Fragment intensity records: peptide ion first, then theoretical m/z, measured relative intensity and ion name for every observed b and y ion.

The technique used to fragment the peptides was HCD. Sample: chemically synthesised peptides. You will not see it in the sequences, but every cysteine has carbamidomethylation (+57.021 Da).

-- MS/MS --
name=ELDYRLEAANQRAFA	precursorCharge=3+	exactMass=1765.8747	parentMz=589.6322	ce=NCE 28
762.881, 100 = y13(2+)
706.363, 67 = y6
705.368, 42 = y12(2+)
592.320, 34 = y5
777.400, 23 = y7
848.437, 21 = y8
237.123, 17 = y2
464.262, 16 = y4
623.836, 15 = y11(2+)
243.134, 13 = b2
819.423, 10 = y14(2+)
677.325, 8 = b5
353.685, 5 = y6(2+)
765.887, 5 = b13(2+)
730.368, 5 = b12(2+)
919.452, 4 = b7
990.489, 4 = b8
389.204, 4 = y7(2+)
839.421, 3 = b14(2+)
977.480, 3 = y9
339.166, 2 = b5(2+)
1061.526, 2 = b9
424.722, 2 = y8(2+)
308.160, 2 = y3
790.409, 2 = b6
296.664, 1 = y5(2+)
531.267, 1 = b9(2+)
1090.564, 1 = y10
460.230, 1 = b7(2+)
395.708, 1 = b6(2+)
358.161, 1 = b3

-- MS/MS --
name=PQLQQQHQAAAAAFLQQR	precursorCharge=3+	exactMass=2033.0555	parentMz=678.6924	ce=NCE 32
226.119, 100 = b2
494.752, 61 = b8(2+)
1046.574, 53 = y10
833.463, 50 = y7
530.270, 49 = b9(2+)
904.500, 49 = y8
975.537, 49 = y9
762.426, 48 = y6
691.389, 40 = y5
565.789, 35 = b10(2+)
904.979, 32 = y16(2+)
431.236, 28 = y3
339.203, 26 = b3
544.320, 25 = y4
601.307, 25 = b11(2+)
1174.633, 23 = y11
430.722, 23 = b7(2+)
175.119, 19 = y1
723.378, 14 = b6
860.437, 13 = b7
656.349, 13 = y12(2+)
467.261, 11 = b4
636.826, 10 = b12(2+)
303.178, 9 = y2
1311.692, 8 = y12
969.009, 8 = y17(2+)
848.437, 8 = y15(2+)
595.320, 8 = b5
672.344, 6 = b13(2+)
784.408, 4 = y14(2+)
720.379, 3 = y13(2+)
587.820, 2 = y11(2+)
1439.750, 2 = y13
346.198, 2 = y5(2+)
745.879, 2 = b14(2+)
802.421, 1 = b15(2+)

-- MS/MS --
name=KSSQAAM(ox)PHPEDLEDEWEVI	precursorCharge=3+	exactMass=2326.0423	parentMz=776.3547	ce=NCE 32
891.386, 100 = b16(2+)
826.865, 41 = b15(2+)
231.170, 33 = y2
984.426, 22 = b17(2+)
769.351, 21 = b14(2+)
1048.947, 17 = b18(2+)
132.102, 14 = y1
954.446, 11 = b9
704.830, 11 = b13(2+)
648.288, 9 = b12(2+)
877.883, 8 = y14(2+)
720.334, 8 = b7
573.299, 4 = b6
502.262, 3 = b5
216.134, 3 = b2
431.225, 3 = b4
590.774, 2 = b11(2+)
675.335, 2 = y5
303.166, 2 = b3

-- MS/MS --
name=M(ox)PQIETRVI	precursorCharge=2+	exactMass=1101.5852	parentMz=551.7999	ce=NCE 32
730.446, 100 = y6
617.362, 87 = y5
488.319, 58 = y4
858.504, 54 = y7
955.557, 44 = y8
478.282, 38 = y8(2+)
245.095, 19 = b2
373.154, 17 = b3
486.238, 11 = b4
486.253, 11 = b8(2+)
436.718, 9 = b7(2+)
387.271, 9 = y3
132.102, 7 = y1
231.170, 3 = y2
615.281, 2 = b5
429.756, 2 = y7(2+)
309.184, 1 = y5(2+)

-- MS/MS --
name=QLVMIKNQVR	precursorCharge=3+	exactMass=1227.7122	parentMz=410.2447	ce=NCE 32
516.289, 100 = y4
644.384, 71 = y5
402.246, 39 = y3
175.119, 35 = y1
322.696, 34 = y5(2+)
444.758, 29 = y7(2+)
757.468, 25 = y6
379.238, 25 = y6(2+)
494.292, 12 = y8(2+)
274.187, 10 = y2
888.508, 9 = y7
242.150, 4 = b2
341.218, 3 = b3
527.807, 2 = b9(2+)
550.834, 1 = y9(2+)
201.627, 1 = y3(2+)
585.343, 1 = b5
472.259, 1 = b4
987.577, 1 = y8
258.648, 1 = y4(2+)
414.244, 1 = b7(2+)